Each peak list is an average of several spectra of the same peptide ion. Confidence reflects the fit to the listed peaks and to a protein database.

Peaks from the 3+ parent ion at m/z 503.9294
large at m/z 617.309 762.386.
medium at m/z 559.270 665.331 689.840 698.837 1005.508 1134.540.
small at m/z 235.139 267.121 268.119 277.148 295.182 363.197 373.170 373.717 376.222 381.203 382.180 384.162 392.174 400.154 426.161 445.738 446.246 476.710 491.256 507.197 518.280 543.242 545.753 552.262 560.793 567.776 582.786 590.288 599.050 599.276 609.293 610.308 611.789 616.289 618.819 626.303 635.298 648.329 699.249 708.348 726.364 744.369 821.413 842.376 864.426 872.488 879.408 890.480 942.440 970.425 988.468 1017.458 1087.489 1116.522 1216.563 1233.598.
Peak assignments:
ion	m/z
y3 +SFK	381.203
y4 +H	518.280
y5 +F	665.331
y6 +P	762.386
y7 +K	890.480
y7++	445.738
y8 +D	1005.508
y9 +E	1134.540
y9++	567.776
y10 +V	1233.598
y10++	617.309
y11++ +Y	698.837
b2 +IY	277.148
b3 +V	376.222
b10	1216.563
y3-H2O	363.197
y5-NH3	648.329
y6-H2O	744.369
y6-NH3++	373.170
y7-H2O	872.488
y8-NH3	988.468
y9-H2O	1116.522
y9-NH3++	559.270
y11-H2O++	689.840
internal PFH	382.180
internal YVE	392.174
internal YVED	507.197
Proposed sequence: IYVEDKPFHSFK
Reliability: 99%
Mods: none
Matched intensity: 68%
Residues the ladder does not order: F11-K12

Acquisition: The sample was prepared from Zea mays. Acquired with CID fragmentation.